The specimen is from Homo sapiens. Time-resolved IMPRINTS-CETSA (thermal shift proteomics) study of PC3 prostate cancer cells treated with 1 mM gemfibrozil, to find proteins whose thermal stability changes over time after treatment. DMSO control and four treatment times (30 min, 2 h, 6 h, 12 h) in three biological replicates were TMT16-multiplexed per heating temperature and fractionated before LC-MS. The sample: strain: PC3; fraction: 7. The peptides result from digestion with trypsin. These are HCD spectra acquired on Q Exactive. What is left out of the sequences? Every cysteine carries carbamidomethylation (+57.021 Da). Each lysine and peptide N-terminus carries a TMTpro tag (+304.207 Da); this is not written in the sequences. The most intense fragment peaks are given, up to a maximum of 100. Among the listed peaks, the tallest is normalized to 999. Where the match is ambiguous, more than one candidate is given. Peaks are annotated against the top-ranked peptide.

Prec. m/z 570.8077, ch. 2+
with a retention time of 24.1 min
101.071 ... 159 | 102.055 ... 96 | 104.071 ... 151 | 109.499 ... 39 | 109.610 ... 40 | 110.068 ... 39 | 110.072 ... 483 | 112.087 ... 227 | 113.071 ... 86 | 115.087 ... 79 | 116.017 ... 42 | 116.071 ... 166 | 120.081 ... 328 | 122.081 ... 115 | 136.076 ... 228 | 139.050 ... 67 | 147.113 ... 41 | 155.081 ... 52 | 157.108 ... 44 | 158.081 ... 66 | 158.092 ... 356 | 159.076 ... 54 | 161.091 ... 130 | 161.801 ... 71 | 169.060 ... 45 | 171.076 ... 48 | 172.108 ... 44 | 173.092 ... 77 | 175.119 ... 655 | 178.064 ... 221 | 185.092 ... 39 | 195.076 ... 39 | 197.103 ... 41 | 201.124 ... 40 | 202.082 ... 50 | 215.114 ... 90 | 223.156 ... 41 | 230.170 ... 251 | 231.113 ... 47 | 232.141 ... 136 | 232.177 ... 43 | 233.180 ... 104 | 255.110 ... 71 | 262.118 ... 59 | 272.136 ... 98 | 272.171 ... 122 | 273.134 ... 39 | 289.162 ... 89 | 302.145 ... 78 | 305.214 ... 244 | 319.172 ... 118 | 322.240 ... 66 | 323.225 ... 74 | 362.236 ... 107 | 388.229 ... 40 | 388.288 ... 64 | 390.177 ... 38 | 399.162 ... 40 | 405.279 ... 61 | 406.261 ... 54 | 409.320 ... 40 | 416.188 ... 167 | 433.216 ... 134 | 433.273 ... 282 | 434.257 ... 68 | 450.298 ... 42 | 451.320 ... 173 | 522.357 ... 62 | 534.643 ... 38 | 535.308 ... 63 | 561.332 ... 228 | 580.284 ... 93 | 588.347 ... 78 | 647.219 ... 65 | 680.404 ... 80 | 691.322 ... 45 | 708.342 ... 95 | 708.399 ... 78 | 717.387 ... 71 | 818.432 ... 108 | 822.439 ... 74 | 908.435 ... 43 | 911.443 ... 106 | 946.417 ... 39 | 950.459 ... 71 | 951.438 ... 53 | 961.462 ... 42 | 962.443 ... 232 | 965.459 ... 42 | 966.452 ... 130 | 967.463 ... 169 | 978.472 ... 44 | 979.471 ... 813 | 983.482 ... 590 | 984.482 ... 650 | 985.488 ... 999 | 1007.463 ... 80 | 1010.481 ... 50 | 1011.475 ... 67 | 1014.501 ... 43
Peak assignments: y1+ (175.119); y2+ (232.141); y3+ (319.172); y4+ (433.216); y5+ (580.284); y6+ (708.342); b1+ (433.273); b2+ (561.332); b3+ (708.399); b4+ (822.439); y1-H2O+ (157.108); y1-NH3+ (158.092); y2-NH3+ (215.114); y3-NH3+ (302.145); y4-NH3+ (416.188); y6-NH3+ (691.322); a1+ (405.279); a3+ (680.404); internal QFN (390.177); imm(Q) (101.071); imm(R-NH3) (112.087); imm(F) (120.081); tag ion (305.214)
Candidates:
1) QQFNSGR - high
Modified residues: only the fixed ones | Elemental formula: C42[13C]7H78N14[15N]2O15 | Matched intensity: 29% | Bonds covered: 6 of 6 | Taxon: Homo sapiens | Measured neutral mass: 1139.601 Da | Residues the ladder does not order: none